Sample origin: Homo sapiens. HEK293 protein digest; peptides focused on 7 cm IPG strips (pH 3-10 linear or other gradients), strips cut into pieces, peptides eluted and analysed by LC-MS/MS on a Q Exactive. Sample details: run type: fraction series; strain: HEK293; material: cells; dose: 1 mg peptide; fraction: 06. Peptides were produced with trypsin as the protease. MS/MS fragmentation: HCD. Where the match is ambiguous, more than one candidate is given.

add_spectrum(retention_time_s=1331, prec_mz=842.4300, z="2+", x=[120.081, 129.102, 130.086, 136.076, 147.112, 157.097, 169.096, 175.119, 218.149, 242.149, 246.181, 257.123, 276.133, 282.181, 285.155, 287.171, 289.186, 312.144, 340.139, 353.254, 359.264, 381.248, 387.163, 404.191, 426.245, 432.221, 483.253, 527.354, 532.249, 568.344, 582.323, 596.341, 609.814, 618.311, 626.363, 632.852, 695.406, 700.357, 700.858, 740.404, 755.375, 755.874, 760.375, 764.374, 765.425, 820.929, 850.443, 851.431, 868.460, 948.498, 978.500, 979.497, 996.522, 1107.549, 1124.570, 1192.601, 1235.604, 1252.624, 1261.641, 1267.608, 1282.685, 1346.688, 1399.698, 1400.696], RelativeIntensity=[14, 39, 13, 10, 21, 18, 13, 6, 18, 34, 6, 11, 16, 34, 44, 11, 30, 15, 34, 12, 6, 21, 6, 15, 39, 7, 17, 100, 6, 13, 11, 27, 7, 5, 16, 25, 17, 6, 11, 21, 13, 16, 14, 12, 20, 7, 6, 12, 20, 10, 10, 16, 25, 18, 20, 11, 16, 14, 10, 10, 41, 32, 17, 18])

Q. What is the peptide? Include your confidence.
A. (carb)-LQFQQQQNSIHAAK
Probability correct: 0.99

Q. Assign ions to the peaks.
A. 120.08 is immonium F, 129.10 is a1, 130.09 is y1-17, 147.11 is y1, 157.10 is b1, 218.15 is y2, 257.12 is int QQ, 276.13 is int QF, 285.16 is b2, 289.19 is y3, 404.19 is int QFQ, 426.25 is y4, 432.22 is b3, 532.25 is int QFQQ, 618.31 is y11-17(2+), 626.36 is y6, 700.36 is y12(2+), 740.40 is y7, 755.38 is y13-18(2+), 755.87 is y13-17(2+), 760.38 is b13-18(2+), 764.37 is y13(2+), 850.44 is y8-18, 851.43 is y8-17, 868.46 is y8, 978.50 is y9-18, 979.50 is y9-17, 996.52 is y9, 1107.55 is y10-17, 1124.57 is y10, 1235.60 is y11-17, 1252.62 is y11, 1399.70 is y12, 1400.70 is y12 iso1

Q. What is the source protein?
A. Zinc finger CCCH domain-containing protein 14 (ZC3H14, Q6PJT7), residues 232 to 245.

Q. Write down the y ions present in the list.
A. y1, y2, y3, y4, y6, y7, y8, y9, y10, y11, y12 and y13.

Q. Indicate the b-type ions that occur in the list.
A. b1, b2 and b3.

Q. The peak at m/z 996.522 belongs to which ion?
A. The peak at m/z 996.522 is y9: the last 9 residues (QQNSIHAAK), charge 1+.